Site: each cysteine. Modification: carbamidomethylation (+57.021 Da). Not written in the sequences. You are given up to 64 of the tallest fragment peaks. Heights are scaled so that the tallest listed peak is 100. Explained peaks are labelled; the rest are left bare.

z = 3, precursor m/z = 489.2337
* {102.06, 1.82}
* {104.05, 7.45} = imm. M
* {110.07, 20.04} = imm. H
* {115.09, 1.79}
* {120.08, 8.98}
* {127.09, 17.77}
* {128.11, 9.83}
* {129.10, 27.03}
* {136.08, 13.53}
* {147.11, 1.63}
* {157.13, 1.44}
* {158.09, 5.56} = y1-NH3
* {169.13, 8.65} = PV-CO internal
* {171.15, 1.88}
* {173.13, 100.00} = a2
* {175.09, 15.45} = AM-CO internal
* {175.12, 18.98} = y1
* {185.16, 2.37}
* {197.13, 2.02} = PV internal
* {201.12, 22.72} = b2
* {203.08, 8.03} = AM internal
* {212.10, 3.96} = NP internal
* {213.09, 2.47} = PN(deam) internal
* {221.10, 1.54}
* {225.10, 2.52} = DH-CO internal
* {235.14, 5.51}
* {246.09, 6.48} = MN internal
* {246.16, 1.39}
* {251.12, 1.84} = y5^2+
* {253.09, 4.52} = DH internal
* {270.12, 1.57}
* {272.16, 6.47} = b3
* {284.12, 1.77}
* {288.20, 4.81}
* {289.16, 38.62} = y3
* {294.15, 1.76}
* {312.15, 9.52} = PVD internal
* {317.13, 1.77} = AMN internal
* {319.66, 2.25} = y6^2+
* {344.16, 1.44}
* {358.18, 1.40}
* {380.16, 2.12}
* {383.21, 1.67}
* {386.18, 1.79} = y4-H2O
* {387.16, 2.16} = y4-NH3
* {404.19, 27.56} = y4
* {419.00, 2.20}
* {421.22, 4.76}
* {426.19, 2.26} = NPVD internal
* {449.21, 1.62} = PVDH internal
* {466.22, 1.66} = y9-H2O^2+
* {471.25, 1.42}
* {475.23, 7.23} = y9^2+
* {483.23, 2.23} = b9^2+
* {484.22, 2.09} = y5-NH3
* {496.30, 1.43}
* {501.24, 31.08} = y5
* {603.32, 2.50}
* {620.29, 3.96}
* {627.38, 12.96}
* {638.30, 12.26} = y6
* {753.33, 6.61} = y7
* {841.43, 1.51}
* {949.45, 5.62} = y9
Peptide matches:
  SIAMNPVDHPN(deam)GGR: 99%
Modified residues: deamidation on N11
Calculated monoisotopic mass: 1464.6780 Da
Mass error: +0.9 ppm
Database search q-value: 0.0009
Observed mass: 1464.679 Da
Order not shown by the fragments: S1-I2, M4-N5, P6-V7

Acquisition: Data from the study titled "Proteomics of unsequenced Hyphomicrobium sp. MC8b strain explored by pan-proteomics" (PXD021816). The sample is from Hyphomicrobium sp. MC8b. Recorded for this sample: strain: MC8b; material: cells; medium: mineral minimal medium; time: exponential phase; genome: PRJEB40967. enzyme=trypsin. The measurements were made on Q Exactive HF.